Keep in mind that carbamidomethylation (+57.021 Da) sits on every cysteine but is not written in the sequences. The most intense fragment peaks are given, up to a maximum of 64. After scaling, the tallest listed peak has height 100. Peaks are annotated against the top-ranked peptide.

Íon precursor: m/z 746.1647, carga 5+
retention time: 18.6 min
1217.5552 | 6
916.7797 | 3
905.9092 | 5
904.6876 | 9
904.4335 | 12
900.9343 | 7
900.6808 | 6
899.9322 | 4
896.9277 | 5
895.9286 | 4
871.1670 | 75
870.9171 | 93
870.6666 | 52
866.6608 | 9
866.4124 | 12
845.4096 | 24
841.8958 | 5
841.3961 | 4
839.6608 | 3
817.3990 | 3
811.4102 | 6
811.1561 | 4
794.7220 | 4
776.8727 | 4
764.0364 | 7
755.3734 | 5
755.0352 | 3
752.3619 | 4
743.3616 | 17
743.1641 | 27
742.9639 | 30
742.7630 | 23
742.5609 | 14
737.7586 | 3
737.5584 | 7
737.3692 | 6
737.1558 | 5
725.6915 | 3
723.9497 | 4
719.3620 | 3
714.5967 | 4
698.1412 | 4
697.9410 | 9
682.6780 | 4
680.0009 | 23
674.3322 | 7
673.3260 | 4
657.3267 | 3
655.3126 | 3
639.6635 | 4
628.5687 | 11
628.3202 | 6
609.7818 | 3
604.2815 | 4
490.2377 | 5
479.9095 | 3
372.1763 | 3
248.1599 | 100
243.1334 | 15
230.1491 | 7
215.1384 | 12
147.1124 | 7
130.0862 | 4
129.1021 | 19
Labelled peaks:
m/z 129.1021: y(1)-H2O
m/z 130.0862: y(1)-NH3
m/z 147.1124: y(1)
m/z 215.1384: a(2)
m/z 230.1491: y(2)-H2O
m/z 243.1334: b(2)
m/z 248.1599: y(2)
m/z 372.1763: b(3)
m/z 479.9095: y(13) 3+
m/z 490.2377: y(9) 2+
m/z 604.2815: y(16) 3+
m/z 639.6635: b(16) 3+
m/z 655.3126: y(12) 2+
m/z 673.3260: b(11) 2+
m/z 680.0009: y(18) 3+
m/z 682.6780: b(17) 3+
m/z 719.3620: y(13) 2+
m/z 725.6915: b(18) 3+
m/z 737.3692: b(12) 2+
m/z 742.5609: parent-H2O 5+
m/z 742.7630: parent-NH3 5+
m/z 742.9639: parent-NH3 5+ 13C
m/z 743.1641: parent-NH3 5+ 13C2
m/z 743.3616: parent-NH3 5+ 13C3
m/z 764.0364: b(19) 3+
m/z 776.8727: y(14) 2+
m/z 794.7220: y(21) 3+
m/z 841.3961: y(15) 2+
m/z 841.8958: y(15) 2+ 13C
m/z 845.4096: b(14) 2+
m/z 905.9092: y(16) 2+
m/z 916.7797: b(23) 3+
m/z 1217.5552: b(10)
Possible peptides:
* IEEDKKETEDKKTDVKEEDKSKDNSGEKTDTK: very likely
Calculated mass: 3725.7967 Da
Precursor error: -2.6 ppm
Taxon: Homo sapiens
Measured neutral mass: 3725.787 Da

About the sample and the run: In terms of species, the sample is from Homo sapiens. Conditions of this sample: method: strong cation exchange fractionation; extract: strong cation exchange peptide fraction; fraction: SCX fraction 4. Digestion of the proteins employed trypsin. Method used for fragmentation: HCD.